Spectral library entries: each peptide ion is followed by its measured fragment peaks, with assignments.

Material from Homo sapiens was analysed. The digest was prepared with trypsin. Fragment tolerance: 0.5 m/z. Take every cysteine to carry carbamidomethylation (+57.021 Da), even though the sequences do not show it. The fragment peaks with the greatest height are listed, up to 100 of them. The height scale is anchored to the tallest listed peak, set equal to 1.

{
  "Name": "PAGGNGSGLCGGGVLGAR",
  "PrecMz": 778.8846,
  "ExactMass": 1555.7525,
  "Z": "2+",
  "mass_to_charge": [229.1, 246.0, 247.1, 248.9, 268.0, 282.2, 283.1, 293.1, 302.4, 303.1, 304.0, 352.1, 380.1, 381.2, 395.2, 397.1, 416.3, 417.3, 437.2, 447.3, 484.8, 497.6, 506.2, 508.3, 524.2, 525.2, 563.2, 564.2, 572.4, 580.3, 581.5, 587.2, 629.4, 630.6, 666.4, 686.3, 687.4, 693.3, 694.6, 695.4, 746.7, 747.5, 760.7, 761.5, 762.5, 770.1, 770.9, 836.3, 846.4, 847.4, 848.5, 853.3, 854.3, 862.9, 871.4, 903.8, 916.5, 938.9, 940.5, 956.7, 959.5, 960.6, 968.4, 996.2, 1016.5, 1017.5, 1018.5, 1028.0, 1079.5, 1085.6, 1103.5, 1104.5, 1105.5, 1106.4, 1141.3, 1142.5, 1160.6, 1161.6, 1162.6, 1163.9, 1236.5, 1237.6, 1238.5, 1254.6, 1255.5, 1274.6, 1275.6, 1276.5, 1331.7, 1332.6, 1333.8, 1347.8, 1382.6, 1388.7, 1389.7, 1390.6, 1459.7, 1461.8, 1469.8, 1470.6],
  "intensity": [0.01, 0.01, 0.02, 0.02, 0.02, 0.02, 0.04, 0.02, 0.02, 0.14, 0.03, 0.09, 0.13, 0.05, 0.03, 0.05, 0.22, 0.08, 0.09, 0.03, 0.04, 0.07, 0.08, 0.06, 0.10, 0.05, 0.07, 0.04, 0.16, 0.07, 0.12, 0.04, 0.13, 0.06, 0.11, 0.79, 0.26, 0.14, 0.34, 0.22, 0.24, 0.30, 0.20, 0.38, 0.18, 1.00, 0.36, 0.06, 0.87, 0.41, 0.10, 0.08, 0.06, 0.05, 0.05, 0.02, 0.02, 0.04, 0.03, 0.03, 0.15, 0.08, 0.05, 0.04, 0.56, 0.23, 0.16, 0.04, 0.04, 0.04, 0.24, 0.14, 0.08, 0.04, 0.09, 0.10, 0.30, 0.16, 0.12, 0.03, 0.05, 0.07, 0.04, 0.09, 0.06, 0.10, 0.06, 0.03, 0.03, 0.02, 0.03, 0.02, 0.05, 0.13, 0.05, 0.04, 0.04, 0.04, 0.02, 0.02],
  "ion": ["y2-NH3", "", "", "", "", "", "b4", "", "", "y3", "", "", "b5-NH3", "", "", "b5", "y4", "y4 13C", "b6-NH3", "", "", "", "", "", "b7-NH3", "", "", "", "y6", "b8-H2O", "", "", "y7", "", "y15^2", "y8", "y8 13C", "b9-H2O", "y16^2", "", "", "", "", "", "", "parent-H2O^2", "", "", "y9", "y9 13C", "", "b10-H2O", "", "", "b10", "", "", "", "", "", "y10", "y10 13C", "b12-NH3", "", "y11", "y11 13C", "", "", "", "", "y12", "y12 13C", "", "", "", "y13-H2O", "y13", "y13 13C", "", "", "b15-H2O", "b15-NH3", "b15-NH3 13C", "b15", "b15 13C", "y14", "y14 13C", "", "y15", "y15 13C", "", "", "b17", "y16", "y16 13C", "", "y17", "", "", ""]
}
Conf.: 0.99